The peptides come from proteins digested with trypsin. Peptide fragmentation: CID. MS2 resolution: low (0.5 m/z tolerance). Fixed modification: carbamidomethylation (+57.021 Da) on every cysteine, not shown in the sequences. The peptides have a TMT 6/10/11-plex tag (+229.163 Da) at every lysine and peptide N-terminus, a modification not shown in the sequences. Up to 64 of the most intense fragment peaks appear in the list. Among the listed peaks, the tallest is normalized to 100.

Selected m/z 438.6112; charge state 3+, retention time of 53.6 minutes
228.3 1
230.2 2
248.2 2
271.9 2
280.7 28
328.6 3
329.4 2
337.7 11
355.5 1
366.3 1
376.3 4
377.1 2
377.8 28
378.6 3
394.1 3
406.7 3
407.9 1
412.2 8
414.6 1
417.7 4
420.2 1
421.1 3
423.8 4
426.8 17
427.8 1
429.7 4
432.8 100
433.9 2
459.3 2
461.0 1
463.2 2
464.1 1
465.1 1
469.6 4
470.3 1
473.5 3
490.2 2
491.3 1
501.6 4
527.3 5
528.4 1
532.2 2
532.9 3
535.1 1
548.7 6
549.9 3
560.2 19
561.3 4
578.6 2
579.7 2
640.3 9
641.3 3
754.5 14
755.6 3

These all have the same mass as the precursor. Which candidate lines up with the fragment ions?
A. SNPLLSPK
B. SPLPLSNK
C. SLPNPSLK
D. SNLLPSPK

Candidate A. Matches (b and y ions) = 9 for A, 5 for B, 5 for C and 6 for D.

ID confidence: 90%
Fragment assignments:
parent-H2O+++: 432.8
y3++: 280.7
b5++: 377.8
y3+: 560.2
b5+: 754.5
y4++: 337.7
y1+: 376.3
y3+ 13C: 561.3
y2+: 473.5
b5+ 13C: 755.6